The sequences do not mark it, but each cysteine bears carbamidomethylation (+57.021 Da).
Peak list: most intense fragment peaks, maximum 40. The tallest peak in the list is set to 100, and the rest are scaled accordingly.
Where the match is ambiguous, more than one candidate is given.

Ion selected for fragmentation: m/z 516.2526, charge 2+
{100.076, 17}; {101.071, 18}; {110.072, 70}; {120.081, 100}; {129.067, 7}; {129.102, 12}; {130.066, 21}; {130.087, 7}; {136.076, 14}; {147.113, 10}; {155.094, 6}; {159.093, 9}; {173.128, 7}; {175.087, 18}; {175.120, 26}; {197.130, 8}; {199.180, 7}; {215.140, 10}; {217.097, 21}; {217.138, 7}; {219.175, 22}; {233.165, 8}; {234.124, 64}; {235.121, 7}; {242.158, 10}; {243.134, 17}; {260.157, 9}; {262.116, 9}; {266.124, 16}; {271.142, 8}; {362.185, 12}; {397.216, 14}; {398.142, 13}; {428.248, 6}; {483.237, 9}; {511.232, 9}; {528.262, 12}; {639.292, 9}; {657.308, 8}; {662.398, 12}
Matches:
#1 NFLEMHQL [near certain, 99%]
Mods: none; Elemental formula: C46H70N12O13S; Calculated monoisotopic mass: 1030.4906 Da; Error: +0.0 ppm; Matched intensity: 55%; Bond coverage: 5 of 7; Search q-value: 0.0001
Fragment annotation: Q immonium at 101.071; H immonium at 110.072; F immonium at 120.081; a_2+ at 234.124; y_2-NH3+ at 243.134; y_2+ at 260.157; b_2+ at 262.116; internal HQ at 266.124; y_3+ at 397.216; internal EMH at 398.142; y_4-NH3+ at 511.232; y_4+ at 528.262; y_5-H2O+ at 639.292; y_5+ at 657.308

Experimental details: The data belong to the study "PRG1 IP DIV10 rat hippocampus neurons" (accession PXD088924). Sample origin: Rattus norvegicus. Experimental condition: material: primary hippocampal neurons, immunoprecipitate; time: 10 days in vitro. The protease used was trypsin. Run on Q Exactive HF-X. Fragment peaks have been charge-reduced to 1+ wherever their charge could be determined.